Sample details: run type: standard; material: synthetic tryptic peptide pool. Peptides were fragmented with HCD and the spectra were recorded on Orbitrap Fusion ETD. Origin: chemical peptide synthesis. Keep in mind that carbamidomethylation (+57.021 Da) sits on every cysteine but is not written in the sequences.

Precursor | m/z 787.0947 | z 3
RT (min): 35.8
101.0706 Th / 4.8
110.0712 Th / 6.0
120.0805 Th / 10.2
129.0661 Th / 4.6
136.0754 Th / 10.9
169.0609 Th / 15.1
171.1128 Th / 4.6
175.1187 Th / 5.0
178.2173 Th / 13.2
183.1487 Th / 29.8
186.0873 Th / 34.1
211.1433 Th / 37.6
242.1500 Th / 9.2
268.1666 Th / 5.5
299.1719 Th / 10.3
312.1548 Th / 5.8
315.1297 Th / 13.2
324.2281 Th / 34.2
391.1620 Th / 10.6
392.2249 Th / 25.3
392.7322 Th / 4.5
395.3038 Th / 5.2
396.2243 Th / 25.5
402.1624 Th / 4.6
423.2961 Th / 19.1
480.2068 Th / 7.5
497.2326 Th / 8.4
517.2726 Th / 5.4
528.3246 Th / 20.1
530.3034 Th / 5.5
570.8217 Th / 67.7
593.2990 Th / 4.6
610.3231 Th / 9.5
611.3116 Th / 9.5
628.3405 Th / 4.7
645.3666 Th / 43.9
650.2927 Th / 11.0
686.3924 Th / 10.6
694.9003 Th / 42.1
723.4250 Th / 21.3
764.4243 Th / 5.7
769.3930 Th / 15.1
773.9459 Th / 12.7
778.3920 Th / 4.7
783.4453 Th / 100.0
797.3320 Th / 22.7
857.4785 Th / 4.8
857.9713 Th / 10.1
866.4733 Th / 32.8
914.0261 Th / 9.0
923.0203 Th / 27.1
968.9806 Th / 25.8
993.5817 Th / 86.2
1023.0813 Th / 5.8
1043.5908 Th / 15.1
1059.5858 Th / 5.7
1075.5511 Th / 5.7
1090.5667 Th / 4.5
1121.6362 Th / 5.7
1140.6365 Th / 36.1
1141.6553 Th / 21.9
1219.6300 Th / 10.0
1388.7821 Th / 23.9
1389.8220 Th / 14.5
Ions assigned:
imm. Q 101.0706
b2-NH3 169.0609
int LG 171.1128
int PL-CO 183.1487
b2 186.0873
int PL 211.1433
int LQ 242.1500
int PGL 268.1666
int LGQ 299.1719
b3 315.1297
y7 2+ 392.2249
y7 2+ 13C 392.7322
int PGLQ 396.2243
b4 402.1624
b5-H2O 497.2326
y4 528.3246
b6-H2O 610.3231
b6-NH3 611.3116
b6 628.3405
y6 686.3924
y13 2+ 694.9003
y15 2+ 773.9459
y7 783.4453
y17-H2O 2+ 857.4785
y17-NH3 2+ 857.9713
y17 2+ 866.4733
y18-H2O 2+ 914.0261
y18 2+ 923.0203
y9 993.5817
y20 2+ 1023.0813
y10 1121.6362
y13 1388.7821
Suggested sequence: GQESILGQGTPGLQPLPGTPRQK
Chance of being right: 0.99
PTMs: none
Molecular formula: C102H171N31O33
Precursor error: -1.4 ppm
Matched intensity: 57%
Bond coverage: 12 of 22